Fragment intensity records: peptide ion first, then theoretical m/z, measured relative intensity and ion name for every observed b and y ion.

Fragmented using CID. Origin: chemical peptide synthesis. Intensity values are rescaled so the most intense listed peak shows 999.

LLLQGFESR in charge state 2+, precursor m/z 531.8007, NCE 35
175.119, 10 [y1] / 227.175, 410 [b2] / 262.151, 120 [y2] / 340.259, 170 [b3] / 362.175, 30 [y6 2+] / 391.194, 120 [y3] / 418.717, 789 [y7 2+] / 468.318, 210 [b4] /
475.259, 90 [y8 2+] / 525.340, 10 [b5] / 538.262, 110 [y4] / 595.283, 949 [y5] / 672.408, 50 [b6] / 723.342, 699 [y6] / 801.451, 80 [b7] / 836.426, 999 [y7] /
888.483, 10 [b8] / 949.510, 40 [y8]

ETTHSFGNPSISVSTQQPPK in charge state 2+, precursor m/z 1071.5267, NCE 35
341.218, 150 [y3] / 469.204, 50 [b4] / 556.236, 50 [b5] / 597.336, 30 [y5] / 698.383, 50 [y6] / 703.305, 60 [b6] / 760.326, 60 [b7] / 773.363, 20 [b15 2+] /
785.415, 230 [y7] / 793.912, 20 [y15 2+] / 837.392, 30 [b16 2+] / 874.369, 420 [b8] / 884.484, 120 [y8] / 901.421, 20 [b17 2+] / 905.958, 180 [y17 2+] / 956.482, 110 [y18 2+] /
971.422, 480 [b9] / 998.474, 30 [b19 2+] / 1007.005, 30 [y19 2+] / 1058.454, 10 [b10] / 1084.600, 60 [y10] / 1171.538, 190 [b11] / 1258.570, 20 [b12] / 1268.684, 999 [y12] /
1357.638, 70 [b13] / 1382.727, 110 [y13] / 1439.749, 310 [y14] / 1444.670, 30 [b14] / 1545.718, 10 [b15] / 1586.817, 170 [y15] / 1673.777, 180 [b16] / 1801.835, 230 [b17]

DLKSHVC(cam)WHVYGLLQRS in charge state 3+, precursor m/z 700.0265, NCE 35
229.118, 43 [b2] / 262.151, 14 [y2] / 357.213, 43 [b3] / 390.210, 43 [y3] / 418.735, 14 [y7 2+] / 420.705, 29 [b7 2+] / 444.245, 43 [b4] / 468.269, 87 [y8 2+] /
503.294, 159 [y4] / 513.745, 29 [b8 2+] / 536.799, 116 [y9 2+] / 581.304, 159 [b5] / 582.274, 290 [b9 2+] / 616.378, 130 [y5] / 629.838, 101 [y10 2+] / 631.809, 651 [b10 2+] /
673.399, 579 [y6] / 709.854, 101 [y11 2+] / 713.340, 130 [b11 2+] / 741.851, 87 [b12 2+] / 759.388, 159 [y12 2+] / 798.393, 217 [b13 2+] / 827.917, 391 [y13 2+] / 836.462, 926 [y7] /
840.403, 101 [b7] / 854.935, 159 [b14 2+] / 871.433, 999 [y14 2+] / 918.964, 72 [b15 2+] / 935.531, 550 [y8] / 997.015, 87 [b16 2+] / 1026.483, 58 [b8] / 1072.590, 72 [y9] /
1163.542, 43 [b9] / 1258.669, 14 [y10] / 1418.700, 29 [y11]

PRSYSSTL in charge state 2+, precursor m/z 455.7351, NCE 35
132.102, 83 [y1] / 233.150, 364 [y2] / 254.161, 114 [b2] / 296.148, 31 [b5 2+] / 320.182, 73 [y3] / 339.664, 31 [b6 2+] / 341.193, 31 [b3] / 390.188, 520 [b7 2+] /
407.214, 42 [y4] / 504.257, 198 [b4] / 570.277, 10 [y5] / 591.289, 458 [b5] / 657.309, 114 [y6] / 678.321, 603 [b6] / 779.368, 999 [b7]

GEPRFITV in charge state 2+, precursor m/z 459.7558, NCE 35
187.071, 160 [b2] / 219.134, 280 [y2] / 350.692, 20 [b6 2+] / 366.724, 999 [y6 2+] / 401.216, 350 [b7 2+] / 431.245, 90 [y7 2+] / 440.225, 20 [b4] / 479.286, 10 [y4] /
587.294, 10 [b5] / 700.378, 490 [b6] / 732.440, 519 [y6] / 801.425, 210 [b7]

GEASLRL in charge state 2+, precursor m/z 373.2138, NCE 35
132.102, 50 [y1] / 187.071, 490 [b2] / 258.108, 170 [b3] / 280.182, 40 [y5 2+] / 288.203, 50 [y2] / 307.666, 60 [b6 2+] / 345.140, 70 [b4] / 401.287, 120 [y3] /
458.225, 20 [b5] / 488.319, 350 [y4] / 559.356, 999 [y5] / 614.326, 150 [b6]

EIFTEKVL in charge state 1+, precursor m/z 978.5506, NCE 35
359.265, 40 [y3] / 488.308, 20 [y4] / 491.250, 20 [b4] / 589.356, 30 [y5] / 620.293, 130 [b5] / 736.424, 50 [y6] / 748.388, 100 [b6] / 847.456, 999 [b7] /
849.508, 20 [y7]

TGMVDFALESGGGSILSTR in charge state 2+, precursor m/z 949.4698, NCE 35
276.167, 20 [y2] / 290.117, 10 [b3] / 363.199, 210 [y3] / 389.185, 20 [b4] / 467.751, 10 [y10 2+] / 476.283, 300 [y4] / 504.212, 80 [b5] / 588.815, 20 [y12 2+] /
589.367, 140 [y5] / 624.333, 20 [y13 2+] / 651.281, 90 [b6] / 676.399, 210 [y6] / 697.867, 30 [y14 2+] / 722.318, 230 [b7] / 733.420, 300 [y7] / 755.381, 30 [y15 2+] /
790.442, 330 [y8] / 804.915, 80 [y16 2+] / 835.402, 310 [b8] / 847.463, 659 [y9] / 870.435, 30 [y17 2+] / 898.946, 30 [y18 2+] / 934.495, 999 [y10] / 964.444, 200 [b9] /
1051.476, 250 [b10] / 1063.538, 689 [y11] / 1108.498, 90 [b11] / 1165.519, 130 [b12] / 1176.622, 609 [y12] / 1222.541, 100 [b13] / 1247.659, 350 [y13] / 1309.573, 80 [b14] /
1394.727, 210 [y14] / 1422.657, 120 [b15] / 1509.754, 230 [y15] / 1535.741, 310 [b16] / 1608.823, 20 [y16] / 1622.773, 70 [b17] / 1723.821, 40 [b18]

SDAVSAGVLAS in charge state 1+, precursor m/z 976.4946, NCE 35
446.261, 10 [y5] / 517.298, 20 [y6] / 531.241, 10 [b6] / 588.262, 30 [b7] / 604.330, 60 [y7] / 687.331, 260 [b8] / 774.436, 20 [y9] / 800.415, 350 [b9] /
871.452, 999 [b10] / 889.463, 10 [y10]

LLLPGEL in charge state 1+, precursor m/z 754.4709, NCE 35
318.166, 10 [y3] / 415.219, 999 [y4] / 494.334, 10 [b5] / 528.303, 200 [y5] / 623.376, 200 [b6] / 641.387, 30 [y6]